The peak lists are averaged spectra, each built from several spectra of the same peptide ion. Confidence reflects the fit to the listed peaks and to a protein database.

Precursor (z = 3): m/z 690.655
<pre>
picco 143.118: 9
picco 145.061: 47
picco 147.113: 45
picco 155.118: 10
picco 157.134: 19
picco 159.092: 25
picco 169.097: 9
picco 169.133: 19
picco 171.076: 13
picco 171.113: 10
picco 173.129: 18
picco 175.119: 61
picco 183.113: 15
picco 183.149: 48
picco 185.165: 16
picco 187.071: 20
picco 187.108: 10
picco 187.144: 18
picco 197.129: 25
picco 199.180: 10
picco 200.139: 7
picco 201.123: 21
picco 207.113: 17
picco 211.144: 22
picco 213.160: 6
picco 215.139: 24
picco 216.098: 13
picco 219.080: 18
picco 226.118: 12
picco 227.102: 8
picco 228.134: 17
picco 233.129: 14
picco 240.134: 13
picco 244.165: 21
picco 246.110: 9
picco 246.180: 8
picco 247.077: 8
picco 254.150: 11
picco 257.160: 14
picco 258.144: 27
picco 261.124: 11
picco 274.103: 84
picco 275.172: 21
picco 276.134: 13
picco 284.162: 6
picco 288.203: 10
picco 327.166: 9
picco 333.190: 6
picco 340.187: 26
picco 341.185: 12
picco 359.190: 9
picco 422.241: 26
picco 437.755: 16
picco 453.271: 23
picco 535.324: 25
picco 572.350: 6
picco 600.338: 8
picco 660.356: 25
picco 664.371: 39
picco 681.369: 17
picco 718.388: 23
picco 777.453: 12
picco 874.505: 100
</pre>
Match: SGEIDM[Oxidation]TNNSMPIELFQK
P(correct): 0.50
Close rivals: SGEIDMTNNSM[Oxidation]PIELFQK 0.45
From protein: Periplasmic oligopeptide-binding protein OppA (oppA, P23843); Position in protein: 264-281
Matched peaks under the best match: b2 at 145.061; y1 at 147.113; a3 at 246.110; y2-18 at 257.160; y2-17 at 258.144; b3 at 274.103; y2 at 275.172; int. PIE at 340.187; int. PIE 13C at 341.185; y3 at 422.241; y7(2+) at 437.755; int. PIEL at 453.271; y4 at 535.324; int. PIELF at 600.338; y5 at 664.371; y6 at 777.453; y7 at 874.505

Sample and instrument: Sample origin: Escherichia coli. Ion dissociation was performed by HCD.